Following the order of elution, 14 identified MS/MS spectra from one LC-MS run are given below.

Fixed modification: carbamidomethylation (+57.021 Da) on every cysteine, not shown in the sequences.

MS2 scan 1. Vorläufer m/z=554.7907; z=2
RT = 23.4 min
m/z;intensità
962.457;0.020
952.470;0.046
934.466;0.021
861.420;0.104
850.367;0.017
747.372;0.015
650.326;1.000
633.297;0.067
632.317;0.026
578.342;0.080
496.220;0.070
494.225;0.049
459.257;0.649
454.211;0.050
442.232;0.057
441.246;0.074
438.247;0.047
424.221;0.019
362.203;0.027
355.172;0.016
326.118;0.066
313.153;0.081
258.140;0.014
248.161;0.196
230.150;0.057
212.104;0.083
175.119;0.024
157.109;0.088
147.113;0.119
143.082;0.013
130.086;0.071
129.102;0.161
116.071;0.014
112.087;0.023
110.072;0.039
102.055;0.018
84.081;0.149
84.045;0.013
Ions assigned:
m/z 84.081: imm K-NH3
m/z 112.087: imm R-NH3
m/z 129.102: y1-H2O
m/z 130.086: y1-NH3
m/z 147.113: y1
m/z 212.104: internal-PN
m/z 230.150: y2-H2O
m/z 248.161: y2
m/z 313.153: internal-PNT
m/z 362.203: y3
m/z 438.247: b4
m/z 441.246: y4-H2O
m/z 442.232: y4-NH3
m/z 459.257: y4
m/z 494.225: internal-PPSPD
m/z 632.317: b6-H2O
m/z 633.297: b6-NH3
m/z 650.326: b6
m/z 747.372: b7
m/z 861.420: b8
m/z 934.466: y9-H2O
m/z 952.470: y9
m/z 962.457: b9
Peptide matches:
1) RPPSPDPNTK (99%)

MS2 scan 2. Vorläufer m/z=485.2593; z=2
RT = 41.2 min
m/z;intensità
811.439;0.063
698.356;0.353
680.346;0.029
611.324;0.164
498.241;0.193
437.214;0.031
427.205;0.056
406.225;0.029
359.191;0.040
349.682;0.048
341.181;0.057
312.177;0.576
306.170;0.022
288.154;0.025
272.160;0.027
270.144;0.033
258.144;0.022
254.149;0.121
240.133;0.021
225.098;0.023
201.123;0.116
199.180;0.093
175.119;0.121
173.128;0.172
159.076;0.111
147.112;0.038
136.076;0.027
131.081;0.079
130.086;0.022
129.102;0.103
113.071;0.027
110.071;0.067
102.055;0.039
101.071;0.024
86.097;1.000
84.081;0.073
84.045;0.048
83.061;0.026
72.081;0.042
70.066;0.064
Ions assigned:
m/z 86.097: imm L/I
m/z 110.071: imm H
m/z 131.081: a2
m/z 159.076: b2
m/z 173.128: internal-SL-CO
m/z 175.119: y1
m/z 201.123: internal-SL
m/z 254.149: b3-H2O
m/z 270.144: internal-SLS-H2O
m/z 272.160: b3
m/z 288.154: internal-SLS
m/z 312.177: y2
m/z 341.181: b4-H2O
m/z 349.682: y6²⁺
m/z 359.191: b4
m/z 406.225: y7²⁺
m/z 427.205: y3
m/z 437.214: internal-LADH
m/z 498.241: y4
m/z 611.324: y5
m/z 680.346: y6-H2O
m/z 698.356: y6
m/z 811.439: y7
Peptide matches:
1) ASLSLADHR (99%)

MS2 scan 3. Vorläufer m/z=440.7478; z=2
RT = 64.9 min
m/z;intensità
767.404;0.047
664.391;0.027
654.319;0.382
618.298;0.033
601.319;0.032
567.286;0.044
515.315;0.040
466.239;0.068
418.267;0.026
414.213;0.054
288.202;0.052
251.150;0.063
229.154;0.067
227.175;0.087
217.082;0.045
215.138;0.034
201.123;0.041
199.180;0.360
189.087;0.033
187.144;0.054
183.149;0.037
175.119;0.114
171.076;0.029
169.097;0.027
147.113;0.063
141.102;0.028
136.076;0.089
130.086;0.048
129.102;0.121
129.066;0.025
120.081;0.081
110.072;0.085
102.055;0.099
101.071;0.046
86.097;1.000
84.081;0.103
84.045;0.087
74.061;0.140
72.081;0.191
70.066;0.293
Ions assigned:
m/z 74.061: imm T
m/z 86.097: imm L/I
m/z 120.081: imm F
m/z 171.076: internal-ST-H2O
m/z 175.119: y1
m/z 189.087: internal-ST
m/z 199.180: a2
m/z 201.123: internal-LS
m/z 227.175: b2
m/z 466.239: y4
m/z 567.286: y5
m/z 654.319: y6
m/z 767.404: y7
Peptide matches:
1) LLSTGFSR (99%)

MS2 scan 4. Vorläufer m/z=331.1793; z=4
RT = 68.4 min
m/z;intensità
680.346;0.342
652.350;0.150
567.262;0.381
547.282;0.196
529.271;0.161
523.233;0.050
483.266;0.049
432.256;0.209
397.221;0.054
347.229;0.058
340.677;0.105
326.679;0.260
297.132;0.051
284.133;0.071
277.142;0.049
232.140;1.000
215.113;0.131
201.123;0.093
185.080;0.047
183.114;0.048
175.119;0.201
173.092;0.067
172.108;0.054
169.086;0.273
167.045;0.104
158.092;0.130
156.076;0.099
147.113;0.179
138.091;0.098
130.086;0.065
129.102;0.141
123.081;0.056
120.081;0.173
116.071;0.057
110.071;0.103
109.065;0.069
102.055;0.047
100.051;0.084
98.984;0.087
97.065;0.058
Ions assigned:
m/z 102.055: imm E
m/z 158.092: y1-NH3
m/z 175.119: y1
m/z 326.679: precursor-H2O⁴⁺
m/z 340.677: y5²⁺
m/z 397.221: y6²⁺
m/z 529.271: b4
m/z 680.346: y5
Peptide matches:
1) KVDWLTEKM(+15.99)R (90%)

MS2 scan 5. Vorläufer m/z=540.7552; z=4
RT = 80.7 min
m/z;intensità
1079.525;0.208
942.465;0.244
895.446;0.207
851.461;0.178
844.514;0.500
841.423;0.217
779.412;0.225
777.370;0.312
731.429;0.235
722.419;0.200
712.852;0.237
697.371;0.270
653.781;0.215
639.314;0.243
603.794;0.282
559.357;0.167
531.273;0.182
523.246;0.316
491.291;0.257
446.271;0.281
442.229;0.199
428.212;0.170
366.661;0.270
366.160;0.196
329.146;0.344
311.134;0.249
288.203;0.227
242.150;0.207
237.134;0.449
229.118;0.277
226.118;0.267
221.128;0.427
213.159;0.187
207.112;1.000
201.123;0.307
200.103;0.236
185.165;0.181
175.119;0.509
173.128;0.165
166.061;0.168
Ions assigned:
m/z 175.119: y1
m/z 207.112: a2
m/z 603.794: y10²⁺
m/z 639.314: y11²⁺
m/z 712.852: y12²⁺
m/z 777.370: y13²⁺
m/z 841.423: y14²⁺
Peptide matches:
1) SFDEKEFASGQTFEERPR (90%)

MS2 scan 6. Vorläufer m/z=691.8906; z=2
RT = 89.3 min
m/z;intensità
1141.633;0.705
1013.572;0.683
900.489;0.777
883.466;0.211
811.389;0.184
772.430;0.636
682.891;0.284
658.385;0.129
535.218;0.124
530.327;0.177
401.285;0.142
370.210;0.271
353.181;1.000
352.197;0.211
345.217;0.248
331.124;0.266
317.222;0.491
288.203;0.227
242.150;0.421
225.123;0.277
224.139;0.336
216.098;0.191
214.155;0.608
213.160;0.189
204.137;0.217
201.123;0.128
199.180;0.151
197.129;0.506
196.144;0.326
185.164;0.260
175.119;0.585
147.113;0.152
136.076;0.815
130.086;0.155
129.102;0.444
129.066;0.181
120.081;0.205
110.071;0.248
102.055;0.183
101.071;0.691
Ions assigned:
m/z 101.071: a1
m/z 102.055: imm E
m/z 175.119: y1
m/z 214.155: a2
m/z 224.139: b2-H2O
m/z 225.123: b2-NH3
m/z 242.150: b2
m/z 288.203: y2
m/z 352.197: b3-H2O
m/z 353.181: b3-NH3
m/z 370.210: b3
m/z 401.285: y3
m/z 530.327: y4
m/z 658.385: y5
m/z 682.891: precursor-H2O²⁺
m/z 772.430: y6
m/z 883.466: y7-NH3
m/z 900.489: y7
m/z 1013.572: y8
m/z 1141.633: y9
Peptide matches:
1) QLQLQNQEILR (99%)

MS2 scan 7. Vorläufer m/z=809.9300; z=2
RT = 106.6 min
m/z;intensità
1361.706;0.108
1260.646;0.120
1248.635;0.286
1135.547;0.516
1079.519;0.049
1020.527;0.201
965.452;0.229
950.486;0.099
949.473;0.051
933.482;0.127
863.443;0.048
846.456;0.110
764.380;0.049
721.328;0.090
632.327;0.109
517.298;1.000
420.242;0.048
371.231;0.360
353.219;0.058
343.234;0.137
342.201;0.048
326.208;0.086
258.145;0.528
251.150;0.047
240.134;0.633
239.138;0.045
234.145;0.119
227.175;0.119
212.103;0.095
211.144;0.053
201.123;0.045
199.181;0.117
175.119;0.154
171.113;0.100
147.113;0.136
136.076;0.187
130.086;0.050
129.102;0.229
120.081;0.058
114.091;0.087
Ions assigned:
m/z 129.102: y1-H2O
m/z 130.086: y1-NH3
m/z 147.113: y1
m/z 199.181: internal-LL-CO
m/z 201.123: internal-SL
m/z 227.175: internal-LL
m/z 234.145: y2
m/z 240.134: b3-H2O
m/z 258.145: b3
m/z 342.201: internal-LID
m/z 343.234: a4
m/z 353.219: b4-H2O
m/z 371.231: b4
m/z 420.242: y4
m/z 517.298: y5
m/z 632.327: y6
m/z 846.456: y8
m/z 933.482: y9
m/z 1020.527: y10
m/z 1135.547: y11
m/z 1248.635: y12
m/z 1361.706: y13
Peptide matches:
1) GSLLIDSSTIDPSVSK (99%)

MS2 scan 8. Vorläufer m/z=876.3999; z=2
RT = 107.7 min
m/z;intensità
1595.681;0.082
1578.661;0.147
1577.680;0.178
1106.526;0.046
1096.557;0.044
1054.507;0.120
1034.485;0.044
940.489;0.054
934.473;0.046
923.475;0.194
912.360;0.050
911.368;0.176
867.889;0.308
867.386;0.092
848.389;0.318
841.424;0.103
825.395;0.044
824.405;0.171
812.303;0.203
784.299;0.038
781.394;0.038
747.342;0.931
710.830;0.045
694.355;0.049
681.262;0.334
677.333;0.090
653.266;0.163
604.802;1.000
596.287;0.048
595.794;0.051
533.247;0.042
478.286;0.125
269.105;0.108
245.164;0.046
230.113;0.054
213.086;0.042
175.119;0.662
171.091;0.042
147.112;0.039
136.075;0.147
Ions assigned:
m/z 136.075: imm Y
m/z 175.119: y1
m/z 213.086: internal-PD
m/z 269.105: internal-HM
m/z 478.286: y3
m/z 595.794: y9-H2O²⁺
m/z 596.287: y9-NH3²⁺
m/z 604.802: y9²⁺
m/z 653.266: a6
m/z 677.333: y5-NH3
m/z 681.262: b6
m/z 694.355: y5
m/z 710.830: y11²⁺
m/z 812.303: b7
m/z 824.405: y6-NH3
m/z 841.424: y6
m/z 867.386: precursor-H2O²⁺
m/z 867.889: precursor-NH3²⁺
m/z 911.368: b8
m/z 923.475: y7-NH3
m/z 940.489: y7
m/z 1054.507: y8-NH3
m/z 1577.680: b13
Peptide matches:
1) (-17.03)-QGYPDHMVFSEFRR (99%)

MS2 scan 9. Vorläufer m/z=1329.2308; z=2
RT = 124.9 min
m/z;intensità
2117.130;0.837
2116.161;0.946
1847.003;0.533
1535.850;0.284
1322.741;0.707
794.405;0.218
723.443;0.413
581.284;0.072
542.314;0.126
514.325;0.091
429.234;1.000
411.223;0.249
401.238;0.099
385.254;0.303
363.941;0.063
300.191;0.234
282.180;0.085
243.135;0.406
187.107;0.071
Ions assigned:
m/z 187.107: b2
m/z 243.135: internal-IE
m/z 282.180: b3-H2O
m/z 300.191: b3
m/z 385.254: y3
m/z 401.238: a4
m/z 411.223: b4-H2O
m/z 429.234: b4
m/z 514.325: a5
m/z 542.314: b5
m/z 723.443: y6
m/z 1322.741: y12
m/z 1535.850: y14
m/z 1847.003: y17
m/z 2116.161: y20
Peptide matches:
1) SVIEIPTAPVDNVPSAESKPQIPIR (90%)

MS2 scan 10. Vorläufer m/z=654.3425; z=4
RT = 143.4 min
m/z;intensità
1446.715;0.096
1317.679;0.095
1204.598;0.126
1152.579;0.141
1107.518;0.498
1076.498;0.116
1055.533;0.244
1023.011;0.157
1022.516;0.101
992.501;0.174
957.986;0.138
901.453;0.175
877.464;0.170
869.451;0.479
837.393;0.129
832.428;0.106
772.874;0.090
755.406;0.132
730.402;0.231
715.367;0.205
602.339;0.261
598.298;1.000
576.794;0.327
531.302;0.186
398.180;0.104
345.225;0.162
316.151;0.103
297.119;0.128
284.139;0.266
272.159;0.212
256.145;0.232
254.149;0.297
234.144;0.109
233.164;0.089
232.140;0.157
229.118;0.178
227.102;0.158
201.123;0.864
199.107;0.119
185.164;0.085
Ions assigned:
m/z 201.123: b2
m/z 254.149: b3-H2O
m/z 272.159: b3
m/z 598.298: y4
m/z 715.367: y12²⁺
m/z 772.874: y13²⁺
m/z 837.393: y14²⁺
m/z 901.453: y15²⁺
m/z 957.986: y16²⁺
m/z 1022.516: y17²⁺
m/z 1023.011: y17²⁺ 13C
Peptide matches:
1) SLASLVEIKEDGVGFSIRDPYYR (90%)

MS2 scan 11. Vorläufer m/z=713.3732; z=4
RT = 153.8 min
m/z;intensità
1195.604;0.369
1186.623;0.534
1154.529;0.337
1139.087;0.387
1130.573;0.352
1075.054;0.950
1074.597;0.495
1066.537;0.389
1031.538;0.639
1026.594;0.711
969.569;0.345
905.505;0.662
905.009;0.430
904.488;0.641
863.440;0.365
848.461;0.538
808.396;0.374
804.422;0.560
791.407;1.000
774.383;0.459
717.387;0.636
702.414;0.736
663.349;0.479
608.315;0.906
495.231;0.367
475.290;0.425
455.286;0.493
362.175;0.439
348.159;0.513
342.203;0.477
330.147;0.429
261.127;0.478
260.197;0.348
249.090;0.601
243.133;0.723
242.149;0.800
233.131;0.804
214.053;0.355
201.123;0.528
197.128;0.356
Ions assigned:
m/z 201.123: b2
m/z 330.147: b3-H2O
m/z 348.159: b3
m/z 362.175: internal-TM(+15.99)I
m/z 663.349: y5
m/z 774.383: y6-NH3
m/z 791.407: y6
m/z 904.488: y7
m/z 1031.538: y17²⁺
m/z 1066.537: y18-NH3²⁺
m/z 1074.597: y9
m/z 1075.054: y18²⁺
m/z 1130.573: y19-NH3²⁺
m/z 1139.087: y19²⁺
m/z 1186.623: y10-NH3
Peptide matches:
1) VTM(+15.99)ILQSPSFREELEGLIQEQMKK (90%)

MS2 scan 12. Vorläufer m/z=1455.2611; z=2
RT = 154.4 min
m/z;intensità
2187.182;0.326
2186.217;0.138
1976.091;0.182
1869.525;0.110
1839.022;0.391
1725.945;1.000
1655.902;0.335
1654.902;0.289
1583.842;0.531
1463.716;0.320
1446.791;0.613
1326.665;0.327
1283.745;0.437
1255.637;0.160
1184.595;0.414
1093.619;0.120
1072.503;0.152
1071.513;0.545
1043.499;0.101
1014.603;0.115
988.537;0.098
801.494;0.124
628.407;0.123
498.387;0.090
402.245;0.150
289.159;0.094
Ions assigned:
m/z 289.159: y2
m/z 402.245: y3
m/z 628.407: y5
m/z 988.537: y18²⁺
m/z 1071.513: b10
m/z 1093.619: y20²⁺
m/z 1184.595: b11
m/z 1255.637: b12
m/z 1283.745: y12
m/z 1326.665: b13
m/z 1446.791: y13
m/z 1463.716: b14
m/z 1583.842: y14
m/z 1654.902: y15
m/z 1655.902: y15 13C
m/z 1725.945: y16
m/z 1839.022: y17
m/z 1976.091: y18
m/z 2186.217: y20
Peptide matches:
1) TTESGFTPLHIAAHYGNVNVATLLLNR (90%)

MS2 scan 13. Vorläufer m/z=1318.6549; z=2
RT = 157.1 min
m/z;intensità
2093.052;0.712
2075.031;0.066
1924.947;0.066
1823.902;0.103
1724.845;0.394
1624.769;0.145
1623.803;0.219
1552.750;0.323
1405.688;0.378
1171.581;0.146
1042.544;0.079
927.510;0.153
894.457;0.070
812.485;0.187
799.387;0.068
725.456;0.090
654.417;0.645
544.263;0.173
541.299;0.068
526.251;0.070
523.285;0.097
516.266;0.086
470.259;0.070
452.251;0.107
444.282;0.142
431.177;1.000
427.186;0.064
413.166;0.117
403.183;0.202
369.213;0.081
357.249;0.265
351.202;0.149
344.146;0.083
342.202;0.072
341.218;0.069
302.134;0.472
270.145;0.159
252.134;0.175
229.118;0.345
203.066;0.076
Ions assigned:
m/z 203.066: b2
m/z 229.118: internal-VE
m/z 252.134: internal-PAT-H2O
m/z 270.145: internal-PAT
m/z 302.134: b3
m/z 342.202: internal-VEI
m/z 344.146: internal-DVE
m/z 357.249: y3
m/z 369.213: internal-PATV
m/z 403.183: a4
m/z 413.166: b4-H2O
m/z 431.177: b4
m/z 444.282: y4
m/z 470.259: internal-PATVT
m/z 516.266: a5
m/z 526.251: b5-H2O
m/z 541.299: internal-PATVTA
m/z 544.263: b5
m/z 654.417: y6
m/z 725.456: y7
m/z 812.485: y8
m/z 894.457: b9-H2O
m/z 927.510: y9
m/z 1042.544: y10
m/z 1171.581: y11
m/z 1405.688: y13
m/z 1552.750: y14
m/z 1623.803: y15
m/z 1724.845: y16
m/z 1823.902: y17
m/z 1924.947: y18
m/z 2075.031: y20-H2O
m/z 2093.052: y20
Peptide matches:
1) SDVEIPATVTAFSFEDDSAPLSPLK (99%)

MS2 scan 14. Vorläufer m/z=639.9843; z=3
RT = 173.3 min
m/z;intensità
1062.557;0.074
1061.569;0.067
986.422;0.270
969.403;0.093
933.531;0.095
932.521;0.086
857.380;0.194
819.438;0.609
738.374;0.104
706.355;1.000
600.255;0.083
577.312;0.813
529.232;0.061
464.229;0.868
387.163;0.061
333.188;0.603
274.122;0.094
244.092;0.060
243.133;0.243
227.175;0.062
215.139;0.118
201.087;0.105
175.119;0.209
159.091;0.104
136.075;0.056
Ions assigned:
m/z 159.091: imm W
m/z 175.119: y1
m/z 201.087: internal-EA
m/z 215.139: internal-EL-CO
m/z 227.175: internal-LL
m/z 243.133: internal-EL
m/z 244.092: internal-NE
m/z 333.188: y3
m/z 387.163: internal-EAW
m/z 464.229: y4
m/z 577.312: y5
m/z 706.355: y6
m/z 819.438: y7
m/z 857.380: b8
m/z 932.521: y8
m/z 933.531: y8 13C
m/z 969.403: b9-NH3
m/z 986.422: b9
m/z 1061.569: y9
Peptide matches:
1) DGLNEAWAELLELMGTR (99%)

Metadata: Sample organism: Mus musculus. The sample: material: whole brain lysate immunoprecipitate; treatment: control IgG IP; extract: gel plug in-gel tryptic digest. Digest: trypsin. Measurements were performed with Q Exactive Plus as the instrument.